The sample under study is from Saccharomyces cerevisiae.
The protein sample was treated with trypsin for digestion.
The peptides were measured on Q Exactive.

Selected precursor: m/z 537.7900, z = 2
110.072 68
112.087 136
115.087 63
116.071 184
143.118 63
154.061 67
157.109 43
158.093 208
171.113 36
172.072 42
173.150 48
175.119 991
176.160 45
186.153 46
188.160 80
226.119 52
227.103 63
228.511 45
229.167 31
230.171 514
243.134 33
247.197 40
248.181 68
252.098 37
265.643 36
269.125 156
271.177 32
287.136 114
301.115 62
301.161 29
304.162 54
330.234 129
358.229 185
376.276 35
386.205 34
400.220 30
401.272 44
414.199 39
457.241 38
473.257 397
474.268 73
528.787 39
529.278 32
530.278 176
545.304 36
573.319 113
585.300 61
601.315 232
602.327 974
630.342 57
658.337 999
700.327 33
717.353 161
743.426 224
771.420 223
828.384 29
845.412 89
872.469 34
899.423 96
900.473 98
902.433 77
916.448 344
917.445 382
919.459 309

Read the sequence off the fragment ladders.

At charge 2+, a precursor m/z of 537.7900 gives a neutral mass of 1073.565 Da.

y ladder as read from the C-terminus, with water plus a proton (19.018) as the base:
y1 175.119: +156.101 = R
y2 304.162: +129.043 = E
y4 474.268: +170.106 = a gap that could be A + V, or G + L/I
y5 545.304: +71.036 = A
y6 602.327: +57.023 = G
y7 717.353: +115.026 = D
The whole peptide (MH+) lies 357.22 above the last y ion, matching Q with the terminal +229.16

Reading from the N-terminal end, the b series starts at a proton (1.007):
b1 358.229: +357.222 = Q with the terminal +229.16
b2 473.257: +115.028 = D
b3 530.278: +57.021 = G
b4 601.315: +71.037 = A
b5 658.337: +57.022 = G
b6 771.420: +113.083 = L/I
The gap from the last b ion to the whole peptide (MH+, less water) is 285.14, which corresponds to a gap that could be E + R, or V + W

The sequence assigned to this spectrum is [TMT6plex]-QDGAGIER, and its computed mass is 1073.567 Da. Telling L from I takes more than these masses.

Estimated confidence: confident
Labelled peaks: 175.119 y1, 304.162 y2, 474.268 y4, 545.304 y5, 602.327 y6, 717.353 y7, 358.229 b1, 473.257 b2, 530.278 b3, 601.315 b4, 658.337 b5, 771.420 b6, 157.109 y1-H2O, 158.093 y1-NH3, 287.136 y2-NH3, 400.220 y3-NH3, 457.241 y4-NH3, 585.300 y6-NH3, 700.327 y7-NH3, 330.234 a1, 573.319 a4, 630.342 a5, 743.426 a6, 528.787 parent-H2O++, 529.278 parent-NH3++, 143.118 int GI-CO, 171.113 int GI, 243.134 int IE, 301.115 int DGAG, 112.087 immonium R-NH3, 230.171 intact tag